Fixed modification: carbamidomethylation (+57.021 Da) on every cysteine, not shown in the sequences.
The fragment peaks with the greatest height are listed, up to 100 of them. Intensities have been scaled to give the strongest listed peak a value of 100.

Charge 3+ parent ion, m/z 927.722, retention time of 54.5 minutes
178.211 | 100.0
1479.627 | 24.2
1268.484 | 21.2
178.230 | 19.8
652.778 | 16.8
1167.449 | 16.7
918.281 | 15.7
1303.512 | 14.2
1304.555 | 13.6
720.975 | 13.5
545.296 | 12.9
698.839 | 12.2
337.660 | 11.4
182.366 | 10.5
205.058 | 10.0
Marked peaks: y9 at 1167.449; y10 at 1268.484; b10 at 1303.512
Top candidate: K[+114.0429]CLSTHACACPLTDAECVECER - 60%
Observed mass: 2780.144 Da

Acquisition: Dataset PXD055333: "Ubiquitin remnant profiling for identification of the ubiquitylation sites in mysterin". The sample under study is from Homo sapiens. The sample: strain: HEK293T; material: cells; genotype: mysterin RZ finger mutant (H4509A) overexpression; extract: K-ε-GG ubiquitin remnant peptide enrichment. The protease used was trypsin. Spectra from Orbitrap Fusion Lumos, fragmentation method HCD.